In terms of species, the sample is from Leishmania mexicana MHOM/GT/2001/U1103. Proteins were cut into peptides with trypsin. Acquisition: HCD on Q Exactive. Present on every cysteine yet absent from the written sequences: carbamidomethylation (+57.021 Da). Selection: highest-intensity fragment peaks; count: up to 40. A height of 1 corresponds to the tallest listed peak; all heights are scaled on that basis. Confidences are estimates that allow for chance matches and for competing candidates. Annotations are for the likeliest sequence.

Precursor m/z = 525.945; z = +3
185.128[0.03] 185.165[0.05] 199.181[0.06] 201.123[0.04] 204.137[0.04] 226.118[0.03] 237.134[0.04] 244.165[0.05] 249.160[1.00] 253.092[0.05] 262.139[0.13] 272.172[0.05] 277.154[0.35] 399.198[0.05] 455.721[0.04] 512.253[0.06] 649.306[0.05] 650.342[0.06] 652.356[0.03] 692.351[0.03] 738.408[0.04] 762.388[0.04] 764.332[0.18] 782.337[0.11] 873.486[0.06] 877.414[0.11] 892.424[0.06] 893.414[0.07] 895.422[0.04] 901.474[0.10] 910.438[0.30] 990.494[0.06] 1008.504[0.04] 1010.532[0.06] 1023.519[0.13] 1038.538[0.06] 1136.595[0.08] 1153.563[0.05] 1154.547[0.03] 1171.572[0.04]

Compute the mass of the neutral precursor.
1574.813 Da [(m/z − 1.00728) × 3].

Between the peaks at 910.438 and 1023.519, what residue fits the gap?
Peak-to-peak difference 113.081; matches leucine or isoleucine (L/I), residue mass 113.084.

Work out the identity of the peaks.
ion	m/z
a2	249.160
int(HD)	253.092
y2	262.139
b2	277.154
y3	399.198
y7++	455.721
int(PREEH)	649.306
y10++	650.342
int(PREEHD)	764.332
y7-H2O	892.424
y7-NH3	893.414
y7	910.438
y8	1023.519
y9	1136.595

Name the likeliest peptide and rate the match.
{"YIYLLPREEHDK": "near certain, 99%"}

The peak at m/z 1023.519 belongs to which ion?
Ion y8 is the peak at m/z 1023.519: the last 8 residues (LPREEHDK), charge 1+.